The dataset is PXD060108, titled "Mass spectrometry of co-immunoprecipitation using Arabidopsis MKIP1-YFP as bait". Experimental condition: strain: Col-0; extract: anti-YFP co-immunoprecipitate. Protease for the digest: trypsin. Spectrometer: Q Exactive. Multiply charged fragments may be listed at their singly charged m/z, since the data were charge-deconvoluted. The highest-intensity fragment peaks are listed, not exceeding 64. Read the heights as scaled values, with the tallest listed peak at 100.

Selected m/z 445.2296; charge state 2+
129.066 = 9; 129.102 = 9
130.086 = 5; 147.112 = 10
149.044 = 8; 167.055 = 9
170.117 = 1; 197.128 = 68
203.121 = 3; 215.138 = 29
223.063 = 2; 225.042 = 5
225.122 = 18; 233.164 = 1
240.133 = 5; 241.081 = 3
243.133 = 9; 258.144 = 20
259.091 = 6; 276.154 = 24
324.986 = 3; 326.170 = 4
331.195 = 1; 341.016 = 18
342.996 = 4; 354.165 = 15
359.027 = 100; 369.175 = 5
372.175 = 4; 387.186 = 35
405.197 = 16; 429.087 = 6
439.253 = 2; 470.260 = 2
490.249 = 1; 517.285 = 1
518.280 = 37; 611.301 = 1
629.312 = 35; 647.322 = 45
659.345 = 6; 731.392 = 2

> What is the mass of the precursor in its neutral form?
The value is 888.445 Da, the product of (m/z − 1.00728) and 2.

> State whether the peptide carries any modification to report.
No, none.

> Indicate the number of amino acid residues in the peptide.
7 residues in total.

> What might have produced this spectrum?
EIELEEK
ID confidence: 98%
Also possible: nothing close

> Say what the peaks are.
y1 = 147.112 | y2 = 276.154 | y3 = 405.197 | y4 = 518.280 | y5 = 647.322 | b2 = 243.133 | b3 = 372.175 | y1-H2O = 129.102 | y1-NH3 = 130.086 | y2-H2O = 258.144 | y3-H2O = 387.186 | y5-H2O = 629.312 | b2-H2O = 225.122 | b3-H2O = 354.165 | a2 = 215.138 | int(EE-H2O) = 241.081 | int(EE) = 259.091

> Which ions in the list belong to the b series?
b2 and b3.

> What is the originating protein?
Eukaryotic translation initiation factor 3 subunit A (TIF3A1, Q9LD55), residues 844 to 850; number of other genes with the same peptide: 14.

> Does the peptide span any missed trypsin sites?
No missed sites.

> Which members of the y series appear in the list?
y1, y2, y3, y4 and y5.